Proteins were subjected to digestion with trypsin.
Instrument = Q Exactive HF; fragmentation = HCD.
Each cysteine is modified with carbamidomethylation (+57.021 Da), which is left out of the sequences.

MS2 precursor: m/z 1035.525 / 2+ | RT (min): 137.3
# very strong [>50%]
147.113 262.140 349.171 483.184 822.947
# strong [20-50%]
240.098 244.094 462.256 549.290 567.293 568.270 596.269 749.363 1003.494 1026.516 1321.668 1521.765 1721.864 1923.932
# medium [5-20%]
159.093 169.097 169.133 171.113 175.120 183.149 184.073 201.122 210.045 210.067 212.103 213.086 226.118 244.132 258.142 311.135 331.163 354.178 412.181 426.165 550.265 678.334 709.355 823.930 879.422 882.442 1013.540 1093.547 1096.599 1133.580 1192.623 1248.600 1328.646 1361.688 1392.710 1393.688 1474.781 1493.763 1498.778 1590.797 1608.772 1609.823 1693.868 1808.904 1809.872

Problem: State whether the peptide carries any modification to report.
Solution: Yes, it has cyclisation to pyroglutamate on the N-terminus.

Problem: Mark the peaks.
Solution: 147.113 [y1]; 262.140 [y2]; 349.171 [y3]; 462.256 [y4]; 549.290 [y5]; 678.334 [y6]; 749.363 [y7]; 1133.580 [y10]; 567.293 [y10++]; 1248.600 [y11]; 1361.688 [y12]; 1474.781 [y13]; 822.947 [y15++]; 240.098 [b2]; 311.135 [b3]; 426.165 [b4]; 483.184 [b5]; 596.269 [b6]; 709.355 [b7]; 1093.547 [b10]; 1192.623 [b11]; 1321.668 [b12]; 1392.710 [b13]; 1521.765 [b14]; 1608.772 [b15]; 1721.864 [b16]; 1808.904 [b17]; 1923.932 [b18]; 244.132 [y2-H2O]; 331.163 [y3-H2O]; 1590.797 [b15-H2O]; 212.103 [a2]; 568.270 [a6]; 1493.763 [a14]; 1693.868 [a16]; 1026.516 [p-H2O++]; 171.113 [internal-GL]; 201.122 [internal-SL]; 244.094 [internal-ADG]

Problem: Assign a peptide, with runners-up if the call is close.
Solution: (pyro)-QQADGLIIDRVEAESLSDK
Assignment confidence: confident, 99%

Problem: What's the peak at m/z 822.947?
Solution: The peak at m/z 822.947 is y15++: the last 15 residues (GLIIDRVEAESLSDK), charge 2+.